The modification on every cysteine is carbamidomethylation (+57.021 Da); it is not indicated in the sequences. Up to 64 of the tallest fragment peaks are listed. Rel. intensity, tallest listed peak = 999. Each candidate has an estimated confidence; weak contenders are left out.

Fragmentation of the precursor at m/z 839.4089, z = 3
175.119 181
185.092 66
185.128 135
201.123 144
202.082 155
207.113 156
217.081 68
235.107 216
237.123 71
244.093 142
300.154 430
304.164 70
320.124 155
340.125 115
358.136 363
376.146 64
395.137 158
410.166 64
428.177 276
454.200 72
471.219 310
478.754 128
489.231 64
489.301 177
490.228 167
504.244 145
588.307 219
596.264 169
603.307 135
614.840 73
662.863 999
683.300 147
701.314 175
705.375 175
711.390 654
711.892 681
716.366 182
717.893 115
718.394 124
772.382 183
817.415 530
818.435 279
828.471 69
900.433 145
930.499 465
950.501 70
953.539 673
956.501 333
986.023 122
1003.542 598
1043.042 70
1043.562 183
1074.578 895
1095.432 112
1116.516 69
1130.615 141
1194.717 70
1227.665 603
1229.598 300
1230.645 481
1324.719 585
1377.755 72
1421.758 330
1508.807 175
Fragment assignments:
- 175.119: y1 +R
- 588.307: y5
- 716.366: y6 +Q
- 817.415: y7 +T
- 930.499: y8 +I
- 1130.615: y10 +SI
- 1227.665: y11 +P
- 1324.719: y12 +P
- 662.863: y12^2+
- 1421.758: y13 +P
- 711.390: y13^2+
- 1508.807: y14 +S
- 235.107: b2 +SF
- 395.137: b3 +C
- 1095.432: b11
- 207.113: a2
- 428.177: int(PGGTD)
- 711.892: y13^2+ isotope
Peptide: SFCPGGTDSVSPPPSIITQENLGR - almost certain, 99%
PTMs: only the fixed ones; Elemental formula: C107H170N30O38S; Share of listed intensity explained: 43%; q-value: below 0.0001; Source protein: (E3-independent) E2 ubiquitin-conjugating enzyme UBE2O (Ube2o, Q6ZPJ3); Position in protein: 307-330

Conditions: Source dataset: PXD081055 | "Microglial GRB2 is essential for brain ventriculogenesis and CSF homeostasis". Source species: Mus musculus. Whole brain lysed in RIPA, reduced, alkylated, chloroform/methanol precipitated, LysC/trypsin digested, C18 desalted; nanoLC (nanoACQUITY C18, 180 min gradient) on Q Exactive Plus, data-dependent top-20 HCD, label-free quantification. Experimental condition: material: whole brain; genotype: microglia-specific Grb2 knockout (Cx3cr1-Cre Grb2 fl/fl); health: hydrocephalus. Enzymatic digestion was performed using trypsin. Data were collected with HCD fragmentation on Q Exactive Plus.